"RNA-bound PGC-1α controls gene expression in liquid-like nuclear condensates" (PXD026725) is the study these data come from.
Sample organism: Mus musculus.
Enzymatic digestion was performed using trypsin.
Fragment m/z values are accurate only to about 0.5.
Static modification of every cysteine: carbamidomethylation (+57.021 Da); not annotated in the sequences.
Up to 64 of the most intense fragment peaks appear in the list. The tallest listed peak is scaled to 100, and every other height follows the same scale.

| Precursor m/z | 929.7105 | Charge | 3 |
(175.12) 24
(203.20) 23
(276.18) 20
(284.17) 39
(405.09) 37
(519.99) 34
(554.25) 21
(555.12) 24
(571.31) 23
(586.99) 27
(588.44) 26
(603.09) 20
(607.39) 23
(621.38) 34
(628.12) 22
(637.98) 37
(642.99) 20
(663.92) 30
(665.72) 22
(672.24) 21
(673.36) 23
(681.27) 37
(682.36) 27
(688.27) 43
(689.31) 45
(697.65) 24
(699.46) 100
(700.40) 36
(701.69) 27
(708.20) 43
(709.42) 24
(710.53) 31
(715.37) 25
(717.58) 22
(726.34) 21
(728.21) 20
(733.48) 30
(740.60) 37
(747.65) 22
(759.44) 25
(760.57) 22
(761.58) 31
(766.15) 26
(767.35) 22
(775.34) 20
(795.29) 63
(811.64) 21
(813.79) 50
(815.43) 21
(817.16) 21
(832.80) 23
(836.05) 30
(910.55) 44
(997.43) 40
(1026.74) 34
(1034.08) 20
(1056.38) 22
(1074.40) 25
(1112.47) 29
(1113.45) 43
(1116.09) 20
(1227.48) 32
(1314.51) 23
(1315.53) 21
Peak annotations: y3++ at 203.20 | y2 at 276.18 | y3 at 405.09 | b6-NH3 at 554.25 | b6 at 571.31 | y5 at 621.38 | b7 at 699.46 | b7 iso1 at 700.40 | y13++ at 701.69 | y6 at 708.20 | y7 at 795.29 | y8 at 910.55 | y9 at 997.43 | y10 at 1112.47 | y11 at 1227.48 | y12 at 1314.51 | y12 iso1 at 1315.53
Possible identities:
- KAAAQTQPADSSDDSSDDSDSSSEEEK - 99%
PTMs: none | Intensity explained: 33% | Backbone bonds with an ion: 13 of 26 | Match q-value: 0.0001 | Organism: Mus musculus | Measured neutral mass: 2786.110 Da | Residues the ladder does not order: K1-T6, P8-D14, S23-E24, E26-K27